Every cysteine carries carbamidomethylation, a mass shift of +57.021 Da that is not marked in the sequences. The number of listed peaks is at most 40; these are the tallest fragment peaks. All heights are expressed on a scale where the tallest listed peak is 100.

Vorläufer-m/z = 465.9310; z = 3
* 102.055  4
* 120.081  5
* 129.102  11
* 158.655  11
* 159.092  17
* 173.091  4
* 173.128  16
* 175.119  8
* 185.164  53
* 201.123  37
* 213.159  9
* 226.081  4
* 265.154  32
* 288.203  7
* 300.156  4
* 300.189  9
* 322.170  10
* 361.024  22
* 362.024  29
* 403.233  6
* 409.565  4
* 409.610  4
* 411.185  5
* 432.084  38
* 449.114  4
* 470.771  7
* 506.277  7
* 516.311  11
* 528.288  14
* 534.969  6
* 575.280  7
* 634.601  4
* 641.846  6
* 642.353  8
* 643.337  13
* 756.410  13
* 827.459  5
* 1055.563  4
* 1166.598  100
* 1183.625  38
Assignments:
173.128  internal-SL-CO
175.119  y1
185.164  a2
201.123  internal-SL
213.159  b2
288.203  y2
300.156  internal-DLA
322.170  y5++
470.771  y8++
506.277  y4
528.288  y9++
641.846  y11++
642.353  y11++ isotope
643.337  y5
756.410  y6
827.459  y7
1055.563  y9
1166.598  y10-NH3
1183.625  y10
Top hit: IVQDLALHMSLR [near certain, 99%]
PTMs: none
Elemental formula: C61H106N18O17S
Calculated mass: 1394.7704 Da
Share of listed intensity explained: 60%
Backbone bonds with an ion: 10 of 11
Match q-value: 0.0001
Source protein: Replication factor C subunit 1 (RFC1, P35251)
Position in protein: 975-986
Protein's organism: Homo sapiens
Neutral mass: 1394.771 Da
Residues the ladder does not order: M9-S10

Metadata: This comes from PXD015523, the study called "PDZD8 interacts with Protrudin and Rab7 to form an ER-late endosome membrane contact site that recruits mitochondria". The biological source of the sample is Homo sapiens. The peptides result from digestion with trypsin. Run on Q Exactive Plus. Multiply charged fragments may be listed at their singly charged m/z, since the data were charge-deconvoluted.